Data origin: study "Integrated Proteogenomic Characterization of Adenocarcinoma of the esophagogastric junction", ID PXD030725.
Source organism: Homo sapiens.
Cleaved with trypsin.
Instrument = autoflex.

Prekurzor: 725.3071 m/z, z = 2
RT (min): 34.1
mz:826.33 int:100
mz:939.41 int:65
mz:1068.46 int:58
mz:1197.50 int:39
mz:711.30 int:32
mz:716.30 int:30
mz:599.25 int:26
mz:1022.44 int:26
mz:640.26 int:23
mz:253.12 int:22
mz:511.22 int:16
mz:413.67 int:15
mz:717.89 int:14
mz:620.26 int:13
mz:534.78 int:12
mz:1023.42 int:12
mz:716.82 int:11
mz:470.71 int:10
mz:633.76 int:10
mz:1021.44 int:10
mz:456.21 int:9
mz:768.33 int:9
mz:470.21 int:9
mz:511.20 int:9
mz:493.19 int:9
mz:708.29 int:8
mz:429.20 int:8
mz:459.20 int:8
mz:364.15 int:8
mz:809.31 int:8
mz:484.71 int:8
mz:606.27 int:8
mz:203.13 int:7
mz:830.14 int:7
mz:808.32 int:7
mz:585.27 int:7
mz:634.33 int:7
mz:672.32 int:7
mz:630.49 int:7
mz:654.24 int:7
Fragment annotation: 253.12 (y2 +SF), 511.20 (y4 +EE), 511.22 (b5), 640.26 (b6 +E), 711.30 (b7 +A), 826.33 (b8 +D), 413.67 (b8^2+), 939.41 (b9 +L), 470.21 (b9^2+), 1068.46 (b10 +E), 1197.50 (b11 +E), 599.25 (b11^2+), 364.15 (y3-18), 493.19 (y4-18), 606.27 (y5-18), 808.32 (b8-18), 809.31 (b8-17), 633.76 (b12-18^2+), 716.30 (p-18^2+), 459.20 (internal-LEES), 470.71 (b9^2+ M+1)
Top candidate: TAHNSEADLEESF
Confidence in the match: firm, 99%
Modified residues: none | Calculated monoisotopic mass: 1448.6056 Da | Organism: Homo sapiens | Neutral mass: 1448.600 Da | Termini: one end was not made by the enzyme | Order not shown by the fragments: T1-S5, S12-F13